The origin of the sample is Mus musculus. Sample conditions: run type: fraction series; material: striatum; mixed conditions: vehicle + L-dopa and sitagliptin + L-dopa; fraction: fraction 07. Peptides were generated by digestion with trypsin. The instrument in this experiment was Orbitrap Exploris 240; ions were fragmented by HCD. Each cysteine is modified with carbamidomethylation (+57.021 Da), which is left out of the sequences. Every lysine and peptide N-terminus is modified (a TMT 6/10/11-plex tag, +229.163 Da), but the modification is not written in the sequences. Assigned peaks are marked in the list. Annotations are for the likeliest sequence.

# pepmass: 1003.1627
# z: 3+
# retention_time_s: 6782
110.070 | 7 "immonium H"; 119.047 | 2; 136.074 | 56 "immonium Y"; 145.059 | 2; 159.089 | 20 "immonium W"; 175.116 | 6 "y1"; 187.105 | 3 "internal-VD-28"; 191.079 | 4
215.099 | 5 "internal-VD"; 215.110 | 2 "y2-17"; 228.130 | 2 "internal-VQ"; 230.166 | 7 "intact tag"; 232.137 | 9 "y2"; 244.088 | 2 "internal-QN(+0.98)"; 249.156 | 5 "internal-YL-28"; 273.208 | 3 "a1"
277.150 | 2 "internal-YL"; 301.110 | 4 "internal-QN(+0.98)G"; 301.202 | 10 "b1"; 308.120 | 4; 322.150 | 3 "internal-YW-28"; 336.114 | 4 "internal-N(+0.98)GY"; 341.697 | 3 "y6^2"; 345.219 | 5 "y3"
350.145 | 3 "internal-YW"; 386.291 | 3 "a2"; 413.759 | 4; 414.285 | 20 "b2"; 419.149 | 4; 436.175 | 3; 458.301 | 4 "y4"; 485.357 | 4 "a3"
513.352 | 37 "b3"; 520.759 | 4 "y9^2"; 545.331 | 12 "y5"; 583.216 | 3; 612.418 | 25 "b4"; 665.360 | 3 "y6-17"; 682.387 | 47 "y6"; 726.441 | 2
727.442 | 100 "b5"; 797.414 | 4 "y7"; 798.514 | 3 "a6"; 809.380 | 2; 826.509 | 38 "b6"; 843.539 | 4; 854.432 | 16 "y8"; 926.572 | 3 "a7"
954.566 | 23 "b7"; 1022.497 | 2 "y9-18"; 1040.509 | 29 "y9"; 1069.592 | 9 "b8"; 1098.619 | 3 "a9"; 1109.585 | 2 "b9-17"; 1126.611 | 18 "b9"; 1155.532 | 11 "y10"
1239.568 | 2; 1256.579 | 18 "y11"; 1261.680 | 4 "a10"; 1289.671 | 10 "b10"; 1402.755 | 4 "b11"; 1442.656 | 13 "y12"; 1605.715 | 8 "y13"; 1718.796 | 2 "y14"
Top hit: ALVVDVQN(+0.98)GYLYWTDWGDHSLIGR
Match confidence: 0.99
Not ruled out: none
Molecular formula: C136[13C]4H204N33[15N]O40 | Mass error: -13.8 ppm | Bonds covered: 23 of 23 | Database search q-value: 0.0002 | From protein: Prolow-density lipoprotein receptor-related protein 1 (Lrp1, Q91ZX7) | Position in protein: 3150-3173 | Neutral mass: 3006.466 Da | Residues the ladder does not order: none